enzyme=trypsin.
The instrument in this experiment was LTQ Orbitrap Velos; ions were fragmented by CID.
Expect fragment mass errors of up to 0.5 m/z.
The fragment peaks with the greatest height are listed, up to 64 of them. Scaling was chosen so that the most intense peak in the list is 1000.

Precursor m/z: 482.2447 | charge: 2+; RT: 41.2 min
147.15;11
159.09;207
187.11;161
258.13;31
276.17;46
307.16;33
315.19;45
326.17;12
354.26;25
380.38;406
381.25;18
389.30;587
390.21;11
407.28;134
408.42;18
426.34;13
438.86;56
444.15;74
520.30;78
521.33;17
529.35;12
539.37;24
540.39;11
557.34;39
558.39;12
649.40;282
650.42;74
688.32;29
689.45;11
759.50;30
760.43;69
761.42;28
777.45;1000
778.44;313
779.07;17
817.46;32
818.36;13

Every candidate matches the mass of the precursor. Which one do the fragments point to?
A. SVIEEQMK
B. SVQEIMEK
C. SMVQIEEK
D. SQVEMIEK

Option B. Per candidate, the matched b and y ions number 7 for A, 14 for B, 5 for C and 10 for D.

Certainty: firm
Fragment ions: y1 (147.15), a2 (159.09), b2 (187.11), y2-H2O (258.13), y2 (276.17), b3 (315.19), y6-H2O 2+ (380.38), y6 2+ (389.30), y3 (407.28), y3 isotope (408.42), y7 2+ (438.86), b4 (444.15), y4 (520.30), y4 isotope (521.33), b5-H2O (539.37), b5 (557.34), b5 isotope (558.39), y5 (649.40), y5 isotope (650.42), b6 (688.32), b6 isotope (689.45), y6-H2O (759.50), y6-NH3 (760.43), y6-NH3 isotope (761.42), y6 (777.45), y6 isotope (778.44), b7 (817.46), b7 isotope (818.36)